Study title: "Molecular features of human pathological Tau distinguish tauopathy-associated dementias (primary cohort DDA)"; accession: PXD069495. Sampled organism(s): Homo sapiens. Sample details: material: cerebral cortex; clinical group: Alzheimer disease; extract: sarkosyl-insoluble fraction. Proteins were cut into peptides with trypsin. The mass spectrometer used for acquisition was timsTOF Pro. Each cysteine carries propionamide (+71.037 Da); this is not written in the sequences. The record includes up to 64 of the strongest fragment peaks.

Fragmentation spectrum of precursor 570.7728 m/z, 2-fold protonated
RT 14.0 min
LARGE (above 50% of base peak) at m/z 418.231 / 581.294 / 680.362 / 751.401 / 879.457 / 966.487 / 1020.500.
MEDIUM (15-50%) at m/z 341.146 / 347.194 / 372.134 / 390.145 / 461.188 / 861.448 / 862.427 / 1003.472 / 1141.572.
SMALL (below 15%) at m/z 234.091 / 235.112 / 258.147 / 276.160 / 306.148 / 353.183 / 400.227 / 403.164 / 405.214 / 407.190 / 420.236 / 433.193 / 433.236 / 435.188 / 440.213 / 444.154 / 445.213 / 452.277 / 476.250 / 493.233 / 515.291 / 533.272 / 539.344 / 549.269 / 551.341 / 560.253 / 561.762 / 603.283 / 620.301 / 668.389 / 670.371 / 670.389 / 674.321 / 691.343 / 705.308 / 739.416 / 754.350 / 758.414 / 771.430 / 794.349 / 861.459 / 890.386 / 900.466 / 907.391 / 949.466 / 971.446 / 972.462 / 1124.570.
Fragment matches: 751.401 = y7, 581.294 = y5, 680.362 = y6, 879.457 = y8, 966.487 = y9, 418.231 = y4, 372.134 = b3-H2O, 390.145 = b3, 862.427 = y8-NH3, 461.188 = b4, 861.448 = y8-H2O, 347.194 = y3, 949.466 = y9-NH3, 560.253 = b5, 234.091 = a2, 258.147 = y2-H2O, 276.160 = y2, 444.154 = b4-NH3, 405.214 = internal AVYA, 435.188 = internal YAAE, 705.308 = b6-H2O, 794.349 = b7, 400.227 = y4-H2O, 306.148 = internal YAA, 561.762 = p-H2O++
Potential peptides: {"CSQAVYAAEK": "near certain, 99%"}
Elemental formula: C48H77N13O17S
Error: +2.6 ppm
Explained intensity: 62%
Bonds covered: 8 of 9
Precursor neutral mass: 1139.531 Da
Order not fixed by the main ion series: E9-K10